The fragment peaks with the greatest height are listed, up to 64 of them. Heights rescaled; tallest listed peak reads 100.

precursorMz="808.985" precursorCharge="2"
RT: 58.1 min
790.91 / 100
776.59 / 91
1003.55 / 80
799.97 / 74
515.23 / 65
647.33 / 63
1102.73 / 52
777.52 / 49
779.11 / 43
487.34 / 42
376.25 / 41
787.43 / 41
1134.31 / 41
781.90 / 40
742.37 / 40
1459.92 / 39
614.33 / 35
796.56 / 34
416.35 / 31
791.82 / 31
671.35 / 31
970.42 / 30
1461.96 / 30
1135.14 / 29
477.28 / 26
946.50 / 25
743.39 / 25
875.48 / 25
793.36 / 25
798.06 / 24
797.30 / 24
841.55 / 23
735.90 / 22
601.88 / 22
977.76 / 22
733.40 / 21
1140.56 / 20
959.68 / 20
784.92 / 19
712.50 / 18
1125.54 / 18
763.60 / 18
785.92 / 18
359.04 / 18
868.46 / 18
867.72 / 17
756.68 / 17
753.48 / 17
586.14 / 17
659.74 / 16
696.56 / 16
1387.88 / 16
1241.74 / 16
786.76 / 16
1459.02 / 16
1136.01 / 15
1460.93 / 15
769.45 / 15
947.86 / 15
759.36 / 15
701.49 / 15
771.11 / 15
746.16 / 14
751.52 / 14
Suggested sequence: [+229.1629]-EGVVGAVEK[+42.0106]TK[+229.1629]
Match confidence: 99%
Also possible: none
PTMs: a TMT 6/10/11-plex tag on the N-terminus, acetylation on K9 and a TMT 6/10/11-plex tag on K11
Formula: C66[13C]8H127N15[15N]2O22
Calculated monoisotopic mass: 1615.9551 Da
Explained intensity: 48%
Cleavages seen: 10 of 10
Source protein: Gamma-synuclein (SNCG, O76070)
Location: 13-23
Precursor neutral mass: 1615.955 Da
Annotated peaks: 359.04 b1+, 376.25 y1+, 416.35 b2+, 477.28 y2+, 487.34 a3+, 515.23 b3+, 614.33 b4+, 647.33 y3+, 671.35 b5+, 742.37 b6+, 743.39 b6+ iso1, 759.36 y4-NH3+, 776.59 y4+, 777.52 y4+ iso1, 799.97 prec-H2O++, 841.55 b7+, 875.48 y5+, 946.50 y6+, 970.42 b8+, 1003.55 y7+, 1102.73 y8+, 1140.56 b9+, 1241.74 b10+

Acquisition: Derived from Homo sapiens. Cell lysates digested, acetyl-lysine peptides enriched with an antibody, TMT-10plex labelled with a pooled bridge channel, analysed by LC-MS/MS on an Orbitrap Fusion. The sample: material: cells; health: high grade serous ovarian cancer; extract: acetyl-lysine peptide enrichment (acetylome); multiplexed conditions: cell line pairs (platinum-sensitive and resistant), carboplatin 8 h, 24 h or vehicle, plus bridge channel. The proteins underwent trypsin digestion. Spectra from Orbitrap Fusion, fragmentation method CID. MS2 resolution: low (0.5 m/z tolerance).